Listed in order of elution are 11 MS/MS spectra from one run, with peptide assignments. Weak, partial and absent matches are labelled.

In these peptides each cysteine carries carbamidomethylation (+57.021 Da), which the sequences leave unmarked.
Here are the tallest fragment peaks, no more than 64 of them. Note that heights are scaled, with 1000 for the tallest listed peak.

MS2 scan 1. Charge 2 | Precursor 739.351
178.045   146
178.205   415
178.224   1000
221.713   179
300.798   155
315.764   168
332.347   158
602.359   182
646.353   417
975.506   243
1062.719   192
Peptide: AAMDNSEIAGEK(gg)K
ID confidence: low, 45%
Other contenders: AAMDNSEIAGEKK(gg) (very low, 10%)
Precursor neutral mass: 1476.687 Da
Explained peaks (first sequence): y(5) 646.353 | y(8) 975.506

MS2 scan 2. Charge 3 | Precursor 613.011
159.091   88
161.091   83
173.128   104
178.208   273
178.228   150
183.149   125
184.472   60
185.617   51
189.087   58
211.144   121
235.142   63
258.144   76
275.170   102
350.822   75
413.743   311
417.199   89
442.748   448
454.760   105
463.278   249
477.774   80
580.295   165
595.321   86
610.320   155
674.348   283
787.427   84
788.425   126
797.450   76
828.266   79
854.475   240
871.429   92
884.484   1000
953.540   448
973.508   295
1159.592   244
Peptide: K(gg)ESKGPIVPLNVADQK
ID confidence: low, 55%
Other contenders: KESK(gg)GPIVPLNVADQK (very low, 35%)
Protein: Solute carrier family 12 member 2 (SLC12A2, P55011)
Species: Homo sapiens
Precursor neutral mass: 1836.011 Da
Explained peaks (first sequence): int PI-CO 183.149 | int PI 211.144 | y(2)-NH3 258.144 | y(2) 275.170 | y(8)^2+ 442.748 | int PLNVAD 610.320 | y(6) 674.348 | y(7) 787.427 | b(7) 854.475 | y(8) 884.484 | b(8) 953.540

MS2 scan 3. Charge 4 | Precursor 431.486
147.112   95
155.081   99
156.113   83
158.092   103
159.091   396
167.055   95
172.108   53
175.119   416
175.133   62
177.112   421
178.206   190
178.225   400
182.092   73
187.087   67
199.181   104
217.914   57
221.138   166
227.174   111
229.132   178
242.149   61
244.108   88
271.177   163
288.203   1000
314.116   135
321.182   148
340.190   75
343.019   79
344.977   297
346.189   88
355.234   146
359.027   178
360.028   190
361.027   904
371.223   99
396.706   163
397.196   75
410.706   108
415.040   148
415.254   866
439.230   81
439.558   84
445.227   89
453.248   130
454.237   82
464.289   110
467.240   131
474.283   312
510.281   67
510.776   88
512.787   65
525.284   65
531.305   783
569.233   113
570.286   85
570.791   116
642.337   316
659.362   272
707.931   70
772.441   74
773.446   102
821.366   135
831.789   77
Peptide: QAMQK(gg)HLLQGWLR
ID confidence: very high, 99%
Other contenders: n/a
Modifications: a diglycine remnant of ubiquitin on K5
Calculated monoisotopic mass: 1721.9148 Da
Cleavages seen: 6 of 12
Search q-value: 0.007
Protein: Condensin complex subunit 3 (NCAPG, Q9BPX3)
Species: Homo sapiens
Precursor neutral mass: 1721.915 Da
Explained peaks: y(1)-NH3 158.092 | immonium W 159.091 | a(2) 172.108 | y(1) 175.119 | b(2)-H2O 182.092 | y(3)-NH3^2+ 229.132 | y(2)-NH3 271.177 | y(2) 288.203 | b(3)-NH3 314.116 | int LLQ 355.234 | b(7)-H2O^2+ 467.240 | y(3) 474.283 | y(4) 531.305 | y(5)-NH3 642.337 | y(5) 659.362 | y(6) 772.441 | b(6)-NH3 821.366

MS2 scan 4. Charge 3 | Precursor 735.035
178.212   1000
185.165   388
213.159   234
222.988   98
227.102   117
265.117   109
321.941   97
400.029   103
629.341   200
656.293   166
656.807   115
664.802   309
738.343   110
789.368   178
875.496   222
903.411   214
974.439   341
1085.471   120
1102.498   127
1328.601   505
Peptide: LVSK(gg)SVFPEQANNNEWAR
ID confidence: high, 90%
Other contenders: n/a
Modifications: a diglycine remnant of ubiquitin on K4
Calculated monoisotopic mass: 2202.0818 Da
Cleavages seen: 7 of 17
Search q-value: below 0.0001
Protein: 26S proteasome non-ATPase regulatory subunit 3 (PSMD3, O43242)
Species: Homo sapiens
Precursor neutral mass: 2202.083 Da
Explained peaks: a(2) 185.165 | b(2) 213.159 | int PE 227.102 | y(11)-NH3^2+ 656.293 | y(11)^2+ 664.802 | y(12)^2+ 738.343 | y(6) 789.368 | b(7) 875.496 | y(7) 903.411 | y(8) 974.439 | y(9)-NH3 1085.471 | y(9) 1102.498 | y(11) 1328.601

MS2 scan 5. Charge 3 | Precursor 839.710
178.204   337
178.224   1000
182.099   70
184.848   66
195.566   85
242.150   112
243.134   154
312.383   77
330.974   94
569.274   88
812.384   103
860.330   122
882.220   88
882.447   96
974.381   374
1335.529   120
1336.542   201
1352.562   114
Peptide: MQNHGYENPTYK(gg)YLEQM(ox)QI
ID confidence: low, 60%
Other contenders: n/a
Precursor neutral mass: 2516.108 Da
Explained peaks: y(2)-H2O 242.150 | y(2)-NH3 243.134 | int YK(gg)Y 569.274 | b(7) 860.330 | b(8) 974.381 | b(11) 1335.529

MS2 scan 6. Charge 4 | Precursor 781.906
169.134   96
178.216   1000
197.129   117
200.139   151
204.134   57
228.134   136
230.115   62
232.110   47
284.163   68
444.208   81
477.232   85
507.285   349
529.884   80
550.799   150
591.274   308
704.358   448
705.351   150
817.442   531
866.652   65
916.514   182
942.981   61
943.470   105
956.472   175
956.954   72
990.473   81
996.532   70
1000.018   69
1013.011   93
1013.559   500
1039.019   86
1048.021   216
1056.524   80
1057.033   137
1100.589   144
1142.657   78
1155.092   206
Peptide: NLTQYEQLK(gg)AHQGTGAGISPVILNSGEGK
ID confidence: high, 90%
Other contenders: n/a
Modifications: a diglycine remnant of ubiquitin on K9
Calculated monoisotopic mass: 3123.5949 Da
Cleavages seen: 11 of 28
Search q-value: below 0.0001
Protein: mRNA-decapping enzyme 1B (DCP1B, Q8IZD4)
Species: Homo sapiens
Precursor neutral mass: 3123.595 Da
Explained peaks: int PV-CO 169.134 | int PV 197.129 | a(2) 200.139 | y(2) 204.134 | b(2) 228.134 | y(5)-H2O^2+ 230.115 | int SPV 284.163 | y(5) 477.232 | y(10)^2+ 507.285 | y(11)^2+ 550.799 | y(6) 591.274 | y(7) 704.358 | y(8) 817.442 | y(9) 916.514 | b(17)^2+ 956.472 | b(8) 990.473 | y(10)-NH3 996.532 | b(18)^2+ 1013.011 | y(10) 1013.559 | b(19)-NH3^2+ 1048.021 | b(19)^2+ 1056.524 | b(19)^2+ 13C 1057.033 | y(11) 1100.589

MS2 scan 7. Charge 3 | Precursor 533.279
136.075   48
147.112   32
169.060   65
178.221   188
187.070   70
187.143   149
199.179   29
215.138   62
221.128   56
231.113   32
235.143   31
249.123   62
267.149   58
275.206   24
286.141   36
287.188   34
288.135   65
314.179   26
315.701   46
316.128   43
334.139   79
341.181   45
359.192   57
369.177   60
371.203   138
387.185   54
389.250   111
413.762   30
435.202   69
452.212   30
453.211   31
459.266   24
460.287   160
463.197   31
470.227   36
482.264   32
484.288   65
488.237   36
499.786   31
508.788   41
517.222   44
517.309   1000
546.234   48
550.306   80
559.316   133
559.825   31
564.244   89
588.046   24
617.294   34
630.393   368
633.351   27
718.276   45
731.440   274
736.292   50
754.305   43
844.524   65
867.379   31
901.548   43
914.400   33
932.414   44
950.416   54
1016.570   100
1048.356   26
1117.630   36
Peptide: LFKQEKK(gg)M(ox)QCK
ID confidence: very low, 25%
Other contenders: LFKQEK(gg)KM(ox)QCK (very low, 15%)
Precursor neutral mass: 1596.815 Da
Explained peaks (first sequence): y(1) 147.112 | b(3) 389.250 | y(3) 435.202 | b(7)-H2O^2+ 499.786 | b(7)^2+ 508.788 | b(4) 517.309 | b(7) 1016.570

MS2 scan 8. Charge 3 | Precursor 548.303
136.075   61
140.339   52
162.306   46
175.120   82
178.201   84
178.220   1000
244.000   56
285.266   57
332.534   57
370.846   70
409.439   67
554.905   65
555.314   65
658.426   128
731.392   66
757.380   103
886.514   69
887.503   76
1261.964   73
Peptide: TK(gg)NALDPMSVLLAR
ID confidence: low, 60%
Other contenders: n/a
Precursor neutral mass: 1641.887 Da
Explained peaks: y(1) 175.120 | y(6) 658.426 | b(6) 757.380 | y(8) 886.514

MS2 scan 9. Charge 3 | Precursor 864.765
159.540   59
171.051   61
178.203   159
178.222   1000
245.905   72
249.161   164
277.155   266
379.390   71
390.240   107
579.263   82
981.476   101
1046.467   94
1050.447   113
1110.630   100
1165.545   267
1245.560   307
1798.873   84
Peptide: YLILLQEMK(gg)TPVCSEDQGPTR
ID confidence: low, 60%
Other contenders: n/a
Precursor neutral mass: 2591.273 Da
Explained peaks: a(2) 249.161 | b(2) 277.155 | b(3) 390.240 | y(11) 1245.560

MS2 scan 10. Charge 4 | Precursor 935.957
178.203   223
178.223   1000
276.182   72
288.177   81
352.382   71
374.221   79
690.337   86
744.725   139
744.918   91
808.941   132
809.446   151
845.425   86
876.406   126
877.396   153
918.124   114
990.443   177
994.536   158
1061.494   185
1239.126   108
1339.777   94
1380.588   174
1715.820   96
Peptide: LLRPSLAELHDELEK(gg)EPFEDGFANGEESTPTR
ID confidence: high, 90%
Other contenders: n/a
Modifications: a diglycine remnant of ubiquitin on K15
Calculated monoisotopic mass: 3739.7966 Da
Cleavages seen: 8 of 31
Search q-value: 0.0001
Protein: Solute carrier family 12 member 2 (SLC12A2, P55011)
Species: Homo sapiens
Precursor neutral mass: 3739.799 Da
Explained peaks: y(6) 690.337 | b(18)^3+ 744.725 | b(14)^2+ 808.941 | b(14)^2+ 13C 809.446 | y(8) 876.406 | y(16)^2+ 877.396 | y(9) 990.443 | b(16)^2+ 994.536 | y(10) 1061.494 | y(13) 1380.588

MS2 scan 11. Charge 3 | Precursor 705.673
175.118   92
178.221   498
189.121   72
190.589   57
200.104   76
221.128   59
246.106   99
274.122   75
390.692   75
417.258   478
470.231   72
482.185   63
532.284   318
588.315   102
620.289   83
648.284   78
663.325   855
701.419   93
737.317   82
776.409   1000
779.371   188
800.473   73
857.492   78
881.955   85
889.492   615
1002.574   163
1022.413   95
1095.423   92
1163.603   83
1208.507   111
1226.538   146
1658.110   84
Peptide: SGTFCLADTCLLLMDK(gg)R
ID confidence: very high, 99%
Other contenders: n/a
Modifications: a diglycine remnant of ubiquitin on K16
Calculated monoisotopic mass: 2113.9959 Da
Cleavages seen: 9 of 16
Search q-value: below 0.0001
Protein: Tyrosine-protein phosphatase non-receptor type 1 (PTPN1, P18031)
Species: Homo sapiens
Precursor neutral mass: 2113.997 Da
Explained peaks: y(1) 175.118 | b(3) 246.106 | int CL 274.122 | y(2) 417.258 | y(3) 532.284 | b(6)-H2O 648.284 | y(4) 663.325 | b(7) 737.317 | y(5) 776.409 | y(6) 889.492 | y(7) 1002.574 | b(10)-H2O 1095.423 | b(11)-H2O 1208.507 | b(11) 1226.538

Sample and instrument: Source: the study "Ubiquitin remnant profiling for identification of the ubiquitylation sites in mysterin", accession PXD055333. The sample analysed here came from Homo sapiens. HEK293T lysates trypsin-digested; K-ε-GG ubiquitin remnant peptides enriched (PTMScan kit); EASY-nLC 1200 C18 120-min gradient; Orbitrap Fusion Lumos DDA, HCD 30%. The sample: strain: HEK293T; material: cells; extract: K-ε-GG ubiquitin remnant peptide enrichment. Digest: trypsin. Fragment spectra were generated by HCD and measured on Orbitrap Fusion Lumos.